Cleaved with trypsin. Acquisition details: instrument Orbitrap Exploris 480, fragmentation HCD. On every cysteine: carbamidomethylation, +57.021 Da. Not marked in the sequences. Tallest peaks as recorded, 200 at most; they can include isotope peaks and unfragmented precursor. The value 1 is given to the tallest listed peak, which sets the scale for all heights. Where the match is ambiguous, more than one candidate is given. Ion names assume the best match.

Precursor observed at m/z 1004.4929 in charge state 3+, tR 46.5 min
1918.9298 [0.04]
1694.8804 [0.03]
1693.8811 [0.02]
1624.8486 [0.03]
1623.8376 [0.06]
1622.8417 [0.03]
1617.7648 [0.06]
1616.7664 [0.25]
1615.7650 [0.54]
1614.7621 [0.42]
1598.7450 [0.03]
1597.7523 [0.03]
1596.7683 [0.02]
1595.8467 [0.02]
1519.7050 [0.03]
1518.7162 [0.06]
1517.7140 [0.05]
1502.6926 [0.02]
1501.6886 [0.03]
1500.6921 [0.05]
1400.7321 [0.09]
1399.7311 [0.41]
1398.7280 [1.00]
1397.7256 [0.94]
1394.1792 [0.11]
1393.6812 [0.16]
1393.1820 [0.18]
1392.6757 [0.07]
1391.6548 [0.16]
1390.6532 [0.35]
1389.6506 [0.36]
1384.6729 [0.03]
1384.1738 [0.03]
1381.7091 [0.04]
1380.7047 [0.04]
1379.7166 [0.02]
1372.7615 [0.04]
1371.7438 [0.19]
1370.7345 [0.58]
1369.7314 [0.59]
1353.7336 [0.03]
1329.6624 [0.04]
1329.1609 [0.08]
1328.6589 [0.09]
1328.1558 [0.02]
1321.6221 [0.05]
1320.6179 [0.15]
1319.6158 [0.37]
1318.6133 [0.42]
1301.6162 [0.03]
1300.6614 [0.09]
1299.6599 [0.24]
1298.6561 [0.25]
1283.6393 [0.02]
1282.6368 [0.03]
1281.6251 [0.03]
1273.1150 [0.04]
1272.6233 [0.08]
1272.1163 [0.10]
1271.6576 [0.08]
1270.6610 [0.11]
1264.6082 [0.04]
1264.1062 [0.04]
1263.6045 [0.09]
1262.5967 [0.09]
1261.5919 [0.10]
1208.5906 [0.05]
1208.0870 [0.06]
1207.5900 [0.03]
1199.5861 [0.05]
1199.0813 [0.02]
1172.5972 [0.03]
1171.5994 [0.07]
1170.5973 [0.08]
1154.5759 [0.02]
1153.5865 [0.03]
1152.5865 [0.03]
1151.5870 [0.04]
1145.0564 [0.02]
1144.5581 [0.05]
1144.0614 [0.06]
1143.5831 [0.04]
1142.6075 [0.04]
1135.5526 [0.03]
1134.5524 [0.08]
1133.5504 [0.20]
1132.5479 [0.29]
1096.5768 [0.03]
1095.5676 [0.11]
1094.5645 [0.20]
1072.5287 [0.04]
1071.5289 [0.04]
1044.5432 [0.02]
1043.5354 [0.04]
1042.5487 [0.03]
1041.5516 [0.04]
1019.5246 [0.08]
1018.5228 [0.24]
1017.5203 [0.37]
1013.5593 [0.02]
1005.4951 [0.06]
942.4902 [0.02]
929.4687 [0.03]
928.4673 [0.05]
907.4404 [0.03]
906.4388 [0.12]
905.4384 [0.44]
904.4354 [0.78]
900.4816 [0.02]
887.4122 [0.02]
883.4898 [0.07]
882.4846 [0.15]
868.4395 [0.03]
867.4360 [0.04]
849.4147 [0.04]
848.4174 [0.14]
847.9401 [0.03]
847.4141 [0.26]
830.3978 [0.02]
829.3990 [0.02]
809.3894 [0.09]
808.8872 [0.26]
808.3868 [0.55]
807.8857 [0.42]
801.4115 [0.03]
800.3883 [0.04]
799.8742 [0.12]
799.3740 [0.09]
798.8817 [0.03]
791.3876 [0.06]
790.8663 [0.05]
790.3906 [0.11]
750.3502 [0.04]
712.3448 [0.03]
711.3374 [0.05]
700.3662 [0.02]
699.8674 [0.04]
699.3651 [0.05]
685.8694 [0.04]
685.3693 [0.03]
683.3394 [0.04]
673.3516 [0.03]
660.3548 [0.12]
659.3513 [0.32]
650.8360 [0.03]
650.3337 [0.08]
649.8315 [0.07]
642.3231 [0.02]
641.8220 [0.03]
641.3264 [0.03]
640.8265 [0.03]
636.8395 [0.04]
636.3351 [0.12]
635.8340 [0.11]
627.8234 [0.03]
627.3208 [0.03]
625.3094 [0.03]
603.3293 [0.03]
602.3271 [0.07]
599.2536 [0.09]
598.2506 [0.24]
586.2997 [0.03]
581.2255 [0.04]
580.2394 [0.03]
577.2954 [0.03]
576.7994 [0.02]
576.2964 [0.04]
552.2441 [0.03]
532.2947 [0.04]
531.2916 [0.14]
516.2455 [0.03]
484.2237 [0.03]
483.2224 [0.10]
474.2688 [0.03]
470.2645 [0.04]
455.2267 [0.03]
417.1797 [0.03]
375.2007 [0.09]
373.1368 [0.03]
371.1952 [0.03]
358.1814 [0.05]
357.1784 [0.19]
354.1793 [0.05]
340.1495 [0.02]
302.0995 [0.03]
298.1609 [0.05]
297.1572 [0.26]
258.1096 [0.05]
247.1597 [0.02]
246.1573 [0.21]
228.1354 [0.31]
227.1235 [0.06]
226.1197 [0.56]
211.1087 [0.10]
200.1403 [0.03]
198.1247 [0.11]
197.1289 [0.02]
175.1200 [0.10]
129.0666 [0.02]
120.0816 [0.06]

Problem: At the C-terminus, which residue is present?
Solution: Arginine (R)

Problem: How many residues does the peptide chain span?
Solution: Residues: 29.

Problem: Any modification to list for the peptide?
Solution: Nope.

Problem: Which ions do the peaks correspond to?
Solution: y1 +R (175.1200), y2 +A (246.1573), y3 +E (375.2007), y4 +V (474.2688), y5 +G (531.2916), y6 +A (602.3271), y7 +G (659.3513), y8 +M (790.3906), y9 +G (847.4141), y10 +G (904.4354), y11 +L (1017.5203), y12 +D (1132.5479), y13 +E (1261.5919), y14 +G (1318.6133), y15 +A (1389.6506), y16 +Q (1517.7140), y17 +P (1614.7621), y17 2+ (807.8857), y24 2+ (1207.5900), y26 2+ +LQ (1328.1558), y27 2+ +E (1392.6757), b2 +VQ (228.1354), b3 +E (357.1784), b4 +L (470.2645), b7 +QQR (882.4846), b9 +PD (1094.5645), b10 +G (1151.5870), b10 2+ (576.2964), b11 +F (1298.6561), b11 2+ (649.8315), b12 +V (1397.7256), b12 2+ (699.3651), b14 +PQ (1622.8417), b15 +A (1693.8811), y9-H2O (829.3990), y10-NH3 (887.4122), y16-NH3 (1500.6921), y16-H2O 2+ (750.3502), y17-H2O 2+ (798.8817), y17-NH3 2+ (799.3740), y24-NH3 2+ (1199.0813), y27-NH3 2+ (1384.1738), b2-NH3 (211.1087), b3-NH3 (340.1495), b11-NH3 (1281.6251), b11-H2O 2+ (640.8265), b12-H2O (1379.7166), b12-NH3 (1380.7047), b16-NH3 2+ (867.4360), a2 (200.1403), a11 (1270.6610), a12 (1369.7314), internal AG (129.0666), internal VP (197.1289), internal PQ-CO (198.1247), internal PQ (226.1197), internal QE (258.1096), internal PQA (297.1572), internal GED (302.0995), internal PQAG (354.1793), internal QEL (371.1952), internal AGED (373.1368), internal PDGF (417.1797), internal PQAGE (483.2224), internal PDGFV (516.2455), internal PQAGED (598.2506), imm F (120.0816), internal PQ isotope (227.1235), y2 isotope (247.1597), internal PQA isotope (298.1609), b3 isotope (358.1814), internal PQAGE isotope (484.2237), y5 isotope (532.2947), b10 2+ isotope (576.7994), internal PQAGED isotope (599.2536), y6 isotope (603.3293), b11-H2O 2+ isotope (641.3264), b11-H2O 2+ 2nd isotope (641.8220), b11-H2O 2+ 3rd isotope (642.3231), b11 2+ isotope (650.3337), b11 2+ 2nd isotope (650.8360), y7 isotope (660.3548), b12 2+ isotope (699.8674), b12 2+ 2nd isotope (700.3662), y8 isotope (791.3876), y17-NH3 2+ isotope (799.8742), y17 2+ isotope (808.3868), y17 2+ 2nd isotope (808.8872), y17 2+ 3rd isotope (809.3894), y9-H2O isotope (830.3978), y9 isotope (848.4174), y9 2nd isotope (849.4147), b7 isotope (883.4898), y10 isotope (905.4384), y10 2nd isotope (906.4388), y10 3rd isotope (907.4404), y11 isotope (1018.5228), y11 2nd isotope (1019.5246), b9 isotope (1095.5676), b9 2nd isotope (1096.5768), y12 isotope (1133.5504), y12 2nd isotope (1134.5524), y12 3rd isotope (1135.5526), b10 isotope (1152.5865), b10 2nd isotope (1153.5865), y24-NH3 2+ isotope (1199.5861), y24 2+ isotope (1208.0870), y24 2+ 2nd isotope (1208.5906), y13 isotope (1262.5967), y13 2nd isotope (1263.6045), y13 3rd isotope (1264.6082), a11 isotope (1271.6576), b11-NH3 isotope (1282.6368), b11-NH3 2nd isotope (1283.6393), b11 isotope (1299.6599), b11 2nd isotope (1300.6614), y14 isotope (1319.6158), y14 2nd isotope (1320.6179), y14 3rd isotope (1321.6221), a12 isotope (1370.7345), a12 2nd isotope (1371.7438), b12-NH3 isotope (1381.7091), y27-NH3 2+ isotope (1384.6729), y15 isotope (1390.6532), y15 2nd isotope (1391.6548), y27 2+ isotope (1393.1820), y27 2+ 2nd isotope (1393.6812), y27 2+ 3rd isotope (1394.1792), b12 isotope (1398.7280), b12 2nd isotope (1399.7311), b12 3rd isotope (1400.7321), y16-NH3 isotope (1501.6886), y16-NH3 2nd isotope (1502.6926), y16 isotope (1518.7162), y17 isotope (1615.7650), y17 2nd isotope (1616.7664), y17 3rd isotope (1617.7648), b14 isotope (1623.8376), b14 2nd isotope (1624.8486), b15 isotope (1694.8804)

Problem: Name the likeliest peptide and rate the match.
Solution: VQELQQRPDGFVPQAGEDLGGMGAGVEAR 0.99

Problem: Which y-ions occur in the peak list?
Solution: y1, y2, y3, y4, y5, y6, y7, y8, y9, y10, y11, y12, y13, y14, y15, y16, y17, y24, y26 and y27.

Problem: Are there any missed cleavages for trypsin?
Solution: Count: 0.